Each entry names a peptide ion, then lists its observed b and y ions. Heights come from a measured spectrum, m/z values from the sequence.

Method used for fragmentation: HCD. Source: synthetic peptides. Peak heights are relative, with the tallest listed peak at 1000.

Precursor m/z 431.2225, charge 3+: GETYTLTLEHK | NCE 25
m/z: 142.5895; Int: 10 (y2^2+)
m/z: 147.1128; Int: 110 (y1)
m/z: 187.0713; Int: 780 (b2)
m/z: 263.6528; Int: 70 (y4^2+)
m/z: 284.1717; Int: 320 (y2)
m/z: 288.1190; Int: 100 (b3)
m/z: 314.1767; Int: 170 (y5^2+)
m/z: 370.7187; Int: 100 (y6^2+)
m/z: 413.2143; Int: 280 (y3)
m/z: 421.2425; Int: 370 (y7^2+)
m/z: 502.7742; Int: 440 (y8^2+)
m/z: 526.2984; Int: 490 (y4)
m/z: 552.2300; Int: 30 (b5)
m/z: 553.2980; Int: 810 (y9^2+)
m/z: 573.2773; Int: 10 (b10^2+)
m/z: 617.8193; Int: 10 (y10^2+)
m/z: 627.3461; Int: 870 (y5)
m/z: 740.4301; Int: 430 (y6)
m/z: 841.4778; Int: 1000 (y7)
m/z: 1004.5411; Int: 30 (y8)

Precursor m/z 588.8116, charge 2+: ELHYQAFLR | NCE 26
m/z: 175.1190; Int: 50 (y1)
m/z: 243.1339; Int: 20 (b2)
m/z: 288.2030; Int: 20 (y2)
m/z: 380.1928; Int: 260 (b3)
m/z: 435.2714; Int: 40 (y3)
m/z: 467.7483; Int: 1000 (y7^2+)
m/z: 506.3085; Int: 100 (y4)
m/z: 524.2903; Int: 150 (y8^2+)
m/z: 543.2562; Int: 60 (b4)
m/z: 634.3671; Int: 250 (y5)
m/z: 671.3148; Int: 30 (b5)
m/z: 742.3519; Int: 20 (b6)
m/z: 797.4304; Int: 530 (y6)
m/z: 889.4203; Int: 20 (b7)
m/z: 934.4894; Int: 120 (y7)
m/z: 1002.5043; Int: 20 (b8)

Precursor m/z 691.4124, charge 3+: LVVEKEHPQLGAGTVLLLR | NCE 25
m/z: 175.1190; Int: 70 (y1)
m/z: 213.1598; Int: 300 (b2)
m/z: 288.2030; Int: 30 (y2)
m/z: 312.2282; Int: 50 (b3)
m/z: 441.2708; Int: 20 (b4)
m/z: 514.3712; Int: 50 (y4)
m/z: 530.7929; Int: 150 (b9^2+)
m/z: 587.3350; Int: 90 (b10^2+)
m/z: 613.4396; Int: 50 (y5)
m/z: 615.8457; Int: 30 (b11^2+)
m/z: 619.3850; Int: 530 (y12^2+)
m/z: 651.3643; Int: 30 (b12^2+)
m/z: 687.9144; Int: 30 (y13^2+)
m/z: 698.4083; Int: 20 (b6)
m/z: 714.4872; Int: 20 (y6)
m/z: 730.3988; Int: 30 (b14^2+)
m/z: 752.4357; Int: 50 (y14^2+)
m/z: 771.5087; Int: 110 (y7)
m/z: 779.9330; Int: 40 (b15^2+)
m/z: 816.4832; Int: 120 (y15^2+)
m/z: 835.4672; Int: 260 (b7)
m/z: 836.4750; Int: 70 (b16^2+)
m/z: 842.5458; Int: 50 (y8)
m/z: 881.0045; Int: 320 (y16^2+)
m/z: 899.5673; Int: 210 (y9)
m/z: 930.5387; Int: 1000 (y17^2+)
m/z: 980.0729; Int: 50 (y18^2+)
m/z: 1012.6514; Int: 120 (y10)
m/z: 1237.7627; Int: 30 (y12)

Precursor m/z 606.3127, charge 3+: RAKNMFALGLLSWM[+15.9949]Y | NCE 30
m/z: 182.0812; Int: 1000 (y1)
m/z: 228.1455; Int: 40 (b2)
m/z: 329.1166; Int: 970 (y2)
m/z: 374.6998; Int: 90 (b6^2+)
m/z: 410.2184; Int: 100 (b7^2+)
m/z: 466.7604; Int: 220 (b8^2+)
m/z: 470.2834; Int: 50 (b4)
m/z: 495.2711; Int: 270 (b9^2+)
m/z: 515.1959; Int: 170 (y3)
m/z: 551.8131; Int: 910 (b10^2+)
m/z: 601.3239; Int: 100 (b5)
m/z: 608.3552; Int: 390 (b11^2+)
m/z: 651.8712; Int: 740 (b12^2+)
m/z: 715.3120; Int: 40 (y5)
m/z: 744.9108; Int: 420 (b13^2+)
m/z: 748.3923; Int: 120 (b6)
m/z: 818.4285; Int: 220 (b14^2+)
m/z: 819.4294; Int: 180 (b7)
m/z: 932.5135; Int: 110 (b8)
m/z: 989.5349; Int: 110 (b9)
m/z: 1102.6190; Int: 120 (b10)
m/z: 1215.7030; Int: 60 (b11)
m/z: 1302.7351; Int: 70 (b12)

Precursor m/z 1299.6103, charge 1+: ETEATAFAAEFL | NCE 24
m/z: 279.1703; Int: 20 (y2)
m/z: 360.1401; Int: 20 (b3)
m/z: 408.2129; Int: 20 (y3)
m/z: 431.1772; Int: 50 (b4)
m/z: 479.2500; Int: 20 (y4)
m/z: 532.2249; Int: 70 (b5)
m/z: 550.2871; Int: 40 (y5)
m/z: 603.2620; Int: 340 (b6)
m/z: 697.3555; Int: 280 (y6)
m/z: 750.3304; Int: 490 (b7)
m/z: 768.3926; Int: 90 (y7)
m/z: 821.3676; Int: 700 (b8)
m/z: 869.4404; Int: 60 (y8)
m/z: 892.4047; Int: 680 (b9)
m/z: 940.4775; Int: 30 (y9)
m/z: 1021.4473; Int: 1000 (b10)
m/z: 1069.5200; Int: 20 (y10)
m/z: 1168.5157; Int: 550 (b11)

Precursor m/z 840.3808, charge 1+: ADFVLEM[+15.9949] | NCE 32
m/z: 166.0532; Int: 520 (y1)
m/z: 187.0713; Int: 30 (b2)
m/z: 295.0958; Int: 220 (y2)
m/z: 334.1397; Int: 1000 (b3)
m/z: 408.1799; Int: 240 (y3)
m/z: 433.2082; Int: 390 (b4)
m/z: 507.2483; Int: 30 (y4)
m/z: 546.2922; Int: 80 (b5)
m/z: 654.3167; Int: 10 (y5)
m/z: 675.3348; Int: 20 (b6)

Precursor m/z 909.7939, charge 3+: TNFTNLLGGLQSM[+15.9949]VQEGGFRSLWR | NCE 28
m/z: 175.1190; Int: 110 (y1)
m/z: 216.0979; Int: 690 (b2)
m/z: 363.1663; Int: 350 (b3)
m/z: 464.2140; Int: 100 (b4)
m/z: 578.2569; Int: 60 (b5)
m/z: 691.3409; Int: 160 (b6)
m/z: 784.8856; Int: 130 (y13^2+)
m/z: 804.4250; Int: 70 (b7)
m/z: 848.9149; Int: 110 (y14^2+)
m/z: 905.4568; Int: 90 (y15^2+)
m/z: 933.9676; Int: 220 (y16^2+)
m/z: 962.4783; Int: 1000 (y17^2+)
m/z: 1019.0204; Int: 530 (y18^2+)
m/z: 1075.5624; Int: 160 (y19^2+)
m/z: 1132.5839; Int: 230 (y20^2+)
m/z: 1183.1077; Int: 170 (y21^2+)
m/z: 1184.0917; Int: 460 (b22^2+)
m/z: 1256.6420; Int: 100 (y22^2+)

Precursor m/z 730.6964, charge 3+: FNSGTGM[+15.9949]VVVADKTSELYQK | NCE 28
m/z: 147.1128; Int: 62 (y1)
m/z: 262.1186; Int: 663 (b2)
m/z: 275.1714; Int: 75 (y2)
m/z: 349.1506; Int: 100 (b3)
m/z: 438.2347; Int: 75 (y3)
m/z: 498.7717; Int: 12 (y8^2+)
m/z: 551.3188; Int: 50 (y4)
m/z: 556.2852; Int: 12 (y9^2+)
m/z: 591.8037; Int: 62 (y10^2+)
m/z: 641.3379; Int: 88 (y11^2+)
m/z: 690.8721; Int: 100 (y12^2+)
m/z: 740.4063; Int: 88 (y13^2+)
m/z: 767.3934; Int: 75 (y6)
m/z: 813.9240; Int: 62 (y14^2+)
m/z: 842.4348; Int: 387 (y15^2+)
m/z: 868.4411; Int: 137 (y7)
m/z: 892.9586; Int: 213 (y16^2+)
m/z: 921.4693; Int: 350 (y17^2+)
m/z: 964.9854; Int: 1000 (y18^2+)
m/z: 996.5360; Int: 75 (y8)
m/z: 1022.0068; Int: 200 (y19^2+)
m/z: 1111.5630; Int: 62 (y9)
m/z: 1182.6001; Int: 175 (y10)
m/z: 1281.6685; Int: 125 (y11)
m/z: 1380.7369; Int: 75 (y12)